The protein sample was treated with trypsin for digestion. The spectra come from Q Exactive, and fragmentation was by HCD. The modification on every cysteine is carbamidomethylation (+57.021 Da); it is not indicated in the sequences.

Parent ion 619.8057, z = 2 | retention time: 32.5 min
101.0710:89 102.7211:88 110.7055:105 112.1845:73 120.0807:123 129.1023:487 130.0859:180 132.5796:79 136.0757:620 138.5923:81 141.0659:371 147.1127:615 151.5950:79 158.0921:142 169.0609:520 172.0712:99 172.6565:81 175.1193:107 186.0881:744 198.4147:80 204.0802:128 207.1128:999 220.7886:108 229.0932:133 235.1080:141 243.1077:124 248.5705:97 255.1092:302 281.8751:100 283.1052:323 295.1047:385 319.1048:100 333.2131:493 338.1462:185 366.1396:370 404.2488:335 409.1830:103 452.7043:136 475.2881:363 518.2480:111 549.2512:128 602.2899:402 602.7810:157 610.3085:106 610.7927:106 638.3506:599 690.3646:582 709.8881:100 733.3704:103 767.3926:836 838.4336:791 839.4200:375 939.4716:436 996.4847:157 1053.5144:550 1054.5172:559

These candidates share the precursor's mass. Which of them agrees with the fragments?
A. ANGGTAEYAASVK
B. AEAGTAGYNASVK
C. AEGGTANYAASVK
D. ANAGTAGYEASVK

A, that is, ANGGTAEYAASVK.

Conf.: 0.99
Assigned peaks: 147.11 = y(1) | 333.21 = y(3) | 404.25 = y(4) | 475.29 = y(5) | 638.35 = y(6) | 767.39 = y(7) | 838.43 = y(8) | 939.47 = y(9) | 996.48 = y(10) | 1053.51 = y(11) | 186.09 = b(2) | 243.11 = b(3) | 129.10 = y(1)-H2O | 130.09 = y(1)-NH3 | 169.06 = b(2)-NH3 | 283.11 = b(4)-NH3 | 158.09 = a(2) | 610.79 = prec-H2O++ | 172.07 = internal NG | 207.11 = internal YA-CO | 229.09 = internal NGG | 235.11 = internal YA | 136.08 = immonium Y | 1054.52 = y(11) iso1